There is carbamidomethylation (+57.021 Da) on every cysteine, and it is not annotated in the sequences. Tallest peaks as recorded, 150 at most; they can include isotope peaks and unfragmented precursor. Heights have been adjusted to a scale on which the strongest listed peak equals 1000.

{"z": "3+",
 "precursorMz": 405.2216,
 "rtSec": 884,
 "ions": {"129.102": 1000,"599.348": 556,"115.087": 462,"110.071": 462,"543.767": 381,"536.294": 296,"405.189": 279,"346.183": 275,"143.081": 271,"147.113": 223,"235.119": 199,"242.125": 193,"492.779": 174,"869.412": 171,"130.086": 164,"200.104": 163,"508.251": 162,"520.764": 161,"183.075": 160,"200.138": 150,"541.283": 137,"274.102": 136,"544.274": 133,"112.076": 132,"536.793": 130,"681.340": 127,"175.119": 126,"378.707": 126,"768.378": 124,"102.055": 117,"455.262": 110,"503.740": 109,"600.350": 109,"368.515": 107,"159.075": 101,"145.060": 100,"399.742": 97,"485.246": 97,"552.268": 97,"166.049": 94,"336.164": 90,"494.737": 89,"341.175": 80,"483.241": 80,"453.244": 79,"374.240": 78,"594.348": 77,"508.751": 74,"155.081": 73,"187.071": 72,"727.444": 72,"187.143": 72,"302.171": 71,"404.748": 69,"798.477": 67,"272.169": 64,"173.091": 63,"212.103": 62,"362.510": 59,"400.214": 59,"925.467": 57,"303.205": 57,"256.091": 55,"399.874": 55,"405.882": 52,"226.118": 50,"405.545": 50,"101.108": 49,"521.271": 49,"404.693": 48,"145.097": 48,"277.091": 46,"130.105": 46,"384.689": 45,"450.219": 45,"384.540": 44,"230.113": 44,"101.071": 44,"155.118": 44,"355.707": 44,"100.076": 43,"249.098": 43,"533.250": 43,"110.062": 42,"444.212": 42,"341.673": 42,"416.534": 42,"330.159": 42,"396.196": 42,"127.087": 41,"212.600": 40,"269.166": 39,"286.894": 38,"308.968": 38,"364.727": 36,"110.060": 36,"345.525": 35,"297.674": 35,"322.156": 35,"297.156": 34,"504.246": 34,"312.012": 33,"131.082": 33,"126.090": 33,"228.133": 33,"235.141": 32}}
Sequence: AASGEAKPQAK(fo)K
Probability: 90%
Lower-ranked matches: -
Chemical formula: C51H88N16O18
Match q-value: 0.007
Observed mass: 1212.643 Da
Fragment assignments:
y1	147.113
y2	303.205
y3	374.240
y5	599.348
y6	727.444
y7	798.477
y7²⁺	399.742
y9²⁺	492.779
y10²⁺	536.294
b2	143.081
b3	230.113
y1-H2O	129.102
y1-NH3	130.086
y6-NH3²⁺	355.707
y8-H2O²⁺	455.262
b3-H2O	212.103
a2	115.087
internal SGE-H2O	256.091
internal SGE	274.102
internal PQA	297.156
internal PQAK(fo)	453.244
imm Q	101.071
imm K	101.108
imm E	102.055
y1-H2O M+1	130.105
y10²⁺ M+1	536.793
y5 M+1	600.350

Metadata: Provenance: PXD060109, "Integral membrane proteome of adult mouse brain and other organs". Organism(s): Mus musculus. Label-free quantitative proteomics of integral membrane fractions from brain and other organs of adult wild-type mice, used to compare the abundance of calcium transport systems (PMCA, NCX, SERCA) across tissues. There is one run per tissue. Sample details: genotype: wild type; material: spleen; extract: integral membrane fraction (carbonate-extracted); time: adult. Proteolytic enzyme: trypsin.